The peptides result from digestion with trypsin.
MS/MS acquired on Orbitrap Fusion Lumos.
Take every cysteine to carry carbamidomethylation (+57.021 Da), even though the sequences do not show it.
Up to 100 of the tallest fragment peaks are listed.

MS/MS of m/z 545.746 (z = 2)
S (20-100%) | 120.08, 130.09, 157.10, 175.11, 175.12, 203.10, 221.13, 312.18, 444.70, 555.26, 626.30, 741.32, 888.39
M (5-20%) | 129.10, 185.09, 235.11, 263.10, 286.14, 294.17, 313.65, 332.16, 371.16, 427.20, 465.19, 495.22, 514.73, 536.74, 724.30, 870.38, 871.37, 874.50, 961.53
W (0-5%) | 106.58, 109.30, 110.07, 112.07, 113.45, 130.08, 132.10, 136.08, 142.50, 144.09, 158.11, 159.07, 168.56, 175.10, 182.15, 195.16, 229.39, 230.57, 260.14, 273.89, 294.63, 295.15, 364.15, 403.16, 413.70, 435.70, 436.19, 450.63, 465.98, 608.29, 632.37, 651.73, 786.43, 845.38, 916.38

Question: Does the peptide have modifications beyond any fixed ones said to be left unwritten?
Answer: Nope.

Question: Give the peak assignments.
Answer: 175.12 = y1+ +R | 312.18 = y2+ +H | 427.20 = y3+ +D | 555.26 = y4+ +Q | 626.30 = y5+ +A | 313.65 = y5++ | 741.32 = y6+ +D | 371.16 = y6++ | 888.39 = y7+ +F | 444.70 = y7++ | 495.22 = y8++ +T | 203.10 = b2+ +TT | 465.19 = b4+ +FD | 916.38 = b8+ | 294.17 = y2-H2O+ | 295.15 = y2-NH3+ | 608.29 = y5-H2O+ | 724.30 = y6-NH3+ | 870.38 = y7-H2O+ | 871.37 = y7-NH3+ | 435.70 = y7-H2O++ | 436.19 = y7-NH3++ | 185.09 = b2-H2O+ | 332.16 = b3-H2O+ | 175.11 = a2+ | 536.74 = prec-H2O++ | 235.11 = internal-FD-CO | 263.10 = internal-FD | 364.15 = internal-TFD | 110.07 = imm. H | 120.08 = imm. F

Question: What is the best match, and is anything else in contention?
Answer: TTFDAQDHR - almost certain

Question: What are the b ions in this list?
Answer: b2, b4 and b8.

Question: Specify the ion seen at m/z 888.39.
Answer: Ion y7+ is the peak at m/z 888.39: the last 7 residues (FDAQDHR), charge 1+.